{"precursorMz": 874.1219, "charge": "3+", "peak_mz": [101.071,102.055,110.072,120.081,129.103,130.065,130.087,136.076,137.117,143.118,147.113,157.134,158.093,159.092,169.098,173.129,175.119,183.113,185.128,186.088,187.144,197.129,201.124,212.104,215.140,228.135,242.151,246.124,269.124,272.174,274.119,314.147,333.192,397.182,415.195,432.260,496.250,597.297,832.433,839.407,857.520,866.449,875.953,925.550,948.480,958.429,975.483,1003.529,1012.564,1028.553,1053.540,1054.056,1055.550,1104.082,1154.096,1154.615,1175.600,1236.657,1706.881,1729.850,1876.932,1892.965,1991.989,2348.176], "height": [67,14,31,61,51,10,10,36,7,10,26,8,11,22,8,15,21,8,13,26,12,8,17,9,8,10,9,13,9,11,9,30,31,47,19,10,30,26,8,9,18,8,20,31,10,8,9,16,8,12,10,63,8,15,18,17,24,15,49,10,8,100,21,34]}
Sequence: [Carbamidomethyl]-AGQTVTIWGADAGVSHSPPSVLVWK (confidence 0.65); else none of these (confidence 0.35)
Ions assigned: y1+ = 147.113, y2+ = 333.192, y3+ = 432.260, y8+ = 925.550, y11+ = 1236.657, y17+ = 1706.881, y18+ = 1892.965, y19++ = 1003.529, y20++ = 1054.056, y22++ = 1154.096, b2+ = 186.088, b3+ = 314.147, b4+ = 415.195, y1-H2O+ = 129.103, y1-NH3+ = 130.087, b4-H2O+ = 397.182, b5-H2O+ = 496.250, b6-H2O+ = 597.297, b17-H2O++ = 839.407, a1+ = 101.071, a2+ = 158.093, internal TV-CO = 173.129, internal TV-H2O = 183.113, internal TI-CO = 187.144, internal TI-H2O = 197.129, internal TV = 201.124, internal TI = 215.140, internal AGV = 228.135, imm(H) = 110.072, imm(W) = 159.092

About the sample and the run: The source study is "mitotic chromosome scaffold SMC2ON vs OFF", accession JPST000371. The biological source of the sample is Gallus gallus. Mitotic chromosome scaffolds isolated from SILAC-labelled cells with SMC2 on or off, mixed, digested and analysed by LC-MS/MS with HCD on an LTQ Orbitrap Velos. Protein digestion was performed with trypsin. Data acquired on LTQ Orbitrap Velos.